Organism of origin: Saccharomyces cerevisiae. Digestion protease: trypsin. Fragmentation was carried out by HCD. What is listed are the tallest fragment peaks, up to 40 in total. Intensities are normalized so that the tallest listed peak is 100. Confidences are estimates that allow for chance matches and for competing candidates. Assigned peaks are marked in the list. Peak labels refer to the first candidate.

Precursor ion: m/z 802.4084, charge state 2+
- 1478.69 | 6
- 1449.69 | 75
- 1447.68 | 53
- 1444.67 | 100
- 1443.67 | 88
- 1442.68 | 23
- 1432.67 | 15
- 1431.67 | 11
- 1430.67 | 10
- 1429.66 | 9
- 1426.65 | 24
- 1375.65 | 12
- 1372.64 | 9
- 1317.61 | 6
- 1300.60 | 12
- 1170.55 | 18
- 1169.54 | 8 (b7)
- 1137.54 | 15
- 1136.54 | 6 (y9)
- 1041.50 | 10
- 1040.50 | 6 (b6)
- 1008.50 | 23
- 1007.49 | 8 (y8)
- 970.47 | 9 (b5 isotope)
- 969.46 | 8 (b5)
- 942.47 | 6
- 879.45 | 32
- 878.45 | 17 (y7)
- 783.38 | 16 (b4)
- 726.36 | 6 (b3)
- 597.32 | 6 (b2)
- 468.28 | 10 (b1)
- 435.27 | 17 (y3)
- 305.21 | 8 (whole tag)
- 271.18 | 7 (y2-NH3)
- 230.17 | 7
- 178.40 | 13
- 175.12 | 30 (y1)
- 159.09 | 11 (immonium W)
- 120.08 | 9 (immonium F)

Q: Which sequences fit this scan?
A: [TMTpro]-YEEGWAEFIR
Est. probability: 99%

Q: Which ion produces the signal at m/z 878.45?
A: m/z 878.45, ion y7, the last 7 residues (GWAEFIR), charge 1+.